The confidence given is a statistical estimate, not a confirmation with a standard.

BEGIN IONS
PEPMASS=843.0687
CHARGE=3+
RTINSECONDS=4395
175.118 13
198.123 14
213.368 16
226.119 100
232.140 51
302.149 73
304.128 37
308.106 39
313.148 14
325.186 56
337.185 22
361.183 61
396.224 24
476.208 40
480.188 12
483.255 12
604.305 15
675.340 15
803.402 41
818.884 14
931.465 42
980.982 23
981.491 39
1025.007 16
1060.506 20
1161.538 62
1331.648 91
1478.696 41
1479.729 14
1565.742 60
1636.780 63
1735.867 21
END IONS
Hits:
1) ATFC[+57.0215]SPQVASFGLTEQQAKDEGR	99%
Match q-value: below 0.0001 | From protein: Dihydrolipoyl dehydrogenase (lpdA, A0ACD4B9U1) | Residues: 349-371 | Measured neutral mass: 2526.184 Da | Residues whose order the peaks leave open: A1-C4, P6-Q7, G12-L13
Annotation:
mz,ion
175.118,y1
232.140,y2
361.183,y3
476.208,y4
604.305,y5
675.340,y6
803.402,y7
931.465,y8
1060.506,y9
1161.538,y10
1331.648,y12
1478.696,y13
1565.742,y14
1636.780,y15
818.884,y15^2
1735.867,y16
980.982,y18^2
480.188,b4
302.149,b3-H2O
198.123,int PQ-CO
226.119,int PQ
308.106,int FC[+57.0215]
313.148,int SPQ
325.186,int PQV
396.224,int PQVA
483.255,int PQVAS
981.491,y18^2 M+1

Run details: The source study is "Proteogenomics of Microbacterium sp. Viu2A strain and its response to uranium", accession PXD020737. The sample material stems from Microbacterium sp. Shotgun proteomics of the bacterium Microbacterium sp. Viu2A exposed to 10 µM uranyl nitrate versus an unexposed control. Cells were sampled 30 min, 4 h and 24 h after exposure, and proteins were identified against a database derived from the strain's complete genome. Sample conditions: strain: Viu2A. Digestion of the proteins employed trypsin. The measurements were made on Q Exactive HF.